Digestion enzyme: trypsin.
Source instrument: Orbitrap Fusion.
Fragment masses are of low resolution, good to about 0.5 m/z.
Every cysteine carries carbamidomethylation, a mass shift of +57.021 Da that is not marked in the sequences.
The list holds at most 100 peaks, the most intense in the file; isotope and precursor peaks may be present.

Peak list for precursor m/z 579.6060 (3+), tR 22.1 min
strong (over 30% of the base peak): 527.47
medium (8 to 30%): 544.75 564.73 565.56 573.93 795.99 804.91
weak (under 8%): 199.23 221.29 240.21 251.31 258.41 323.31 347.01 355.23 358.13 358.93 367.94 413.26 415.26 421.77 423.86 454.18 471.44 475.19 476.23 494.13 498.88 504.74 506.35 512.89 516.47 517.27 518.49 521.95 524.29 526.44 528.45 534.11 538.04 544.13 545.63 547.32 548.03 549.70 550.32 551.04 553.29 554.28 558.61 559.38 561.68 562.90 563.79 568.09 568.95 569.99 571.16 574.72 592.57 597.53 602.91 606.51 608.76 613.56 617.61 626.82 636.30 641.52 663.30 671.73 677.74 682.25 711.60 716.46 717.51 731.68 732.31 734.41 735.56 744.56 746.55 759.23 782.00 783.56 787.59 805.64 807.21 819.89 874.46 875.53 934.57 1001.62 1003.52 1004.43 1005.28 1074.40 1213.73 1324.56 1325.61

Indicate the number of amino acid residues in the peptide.
It contains 13 residues.

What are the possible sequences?
1. YFRDEYEAHIHEK | 99%

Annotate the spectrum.
367.94 y6++, 526.44 y4, 538.04 b8++, 554.28 a4, 565.56 b4-NH3, 573.93 prec-H2O+++, 606.51 b9++, 711.60 b5, 731.68 b11++, 734.41 y6, 735.56 y6 isotope, 795.99 b12++, 1003.52 b7, 1004.43 b7 isotope

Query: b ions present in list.
b5, b7, b8, b9, b11 and b12.

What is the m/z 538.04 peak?
The m/z 538.04 peak is b8++, meaning the first 8 residues (YFRDEYEA), charge 2+.

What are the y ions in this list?
y4 and y6.

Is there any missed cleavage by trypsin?
Missed cleavage count: 1; located after R3.